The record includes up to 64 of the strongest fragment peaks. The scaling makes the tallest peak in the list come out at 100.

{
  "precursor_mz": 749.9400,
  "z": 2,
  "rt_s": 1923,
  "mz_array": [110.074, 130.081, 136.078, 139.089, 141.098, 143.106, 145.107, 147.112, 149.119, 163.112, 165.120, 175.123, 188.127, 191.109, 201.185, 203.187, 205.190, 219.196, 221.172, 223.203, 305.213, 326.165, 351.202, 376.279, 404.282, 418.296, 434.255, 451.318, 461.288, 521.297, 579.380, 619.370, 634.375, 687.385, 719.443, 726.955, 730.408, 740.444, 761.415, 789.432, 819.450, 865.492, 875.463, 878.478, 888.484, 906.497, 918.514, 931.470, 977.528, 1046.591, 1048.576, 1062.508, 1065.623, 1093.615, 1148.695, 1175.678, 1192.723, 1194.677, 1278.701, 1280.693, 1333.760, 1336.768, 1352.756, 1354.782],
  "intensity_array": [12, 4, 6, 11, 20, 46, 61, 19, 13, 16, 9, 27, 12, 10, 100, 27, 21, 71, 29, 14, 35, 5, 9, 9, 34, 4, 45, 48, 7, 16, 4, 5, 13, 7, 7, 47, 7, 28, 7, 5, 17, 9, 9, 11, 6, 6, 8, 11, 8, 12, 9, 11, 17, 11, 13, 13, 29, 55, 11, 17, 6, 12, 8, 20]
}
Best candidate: (itraq8)-ESLANSAAK(itraq8)
Confidence: near certain
Explained intensity: 20%; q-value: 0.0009; Observed mass: 1497.865 Da; Residues whose order the peaks leave open: A4-N5
Explained peaks: 451.318 y1, 865.492 y6, 1065.623 y8, 434.255 b1, 521.297 b2, 634.375 b3, 819.450 b5, 906.497 b6, 977.528 b7, 1048.576 b8, 687.385 b4-H2O, 888.484 b6-H2O, 305.213 cleaved tag

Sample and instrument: The study covers Lupinus albus and Lupinus mutabilis. The study asks how sugar starvation and asparagine feeding change the proteome of lupin embryonic axes, with a focus on lipid breakdown, peroxisomes and autophagy. Embryonic axes of white lupin and Andean lupin were isolated from imbibed seeds and cultured for 96 h in the dark on Heller medium with or without 60 mM sucrose, each with or without 35 mM asparagine. Proteins were compared by multiplexed iTRAQ labelling in three independent experiments. Sample details: material: embryonic axes; time: 96 h in vitro culture; medium: Heller medium. The proteins were cleaved with trypsin. Tandem mass spectra were obtained on Q Exactive.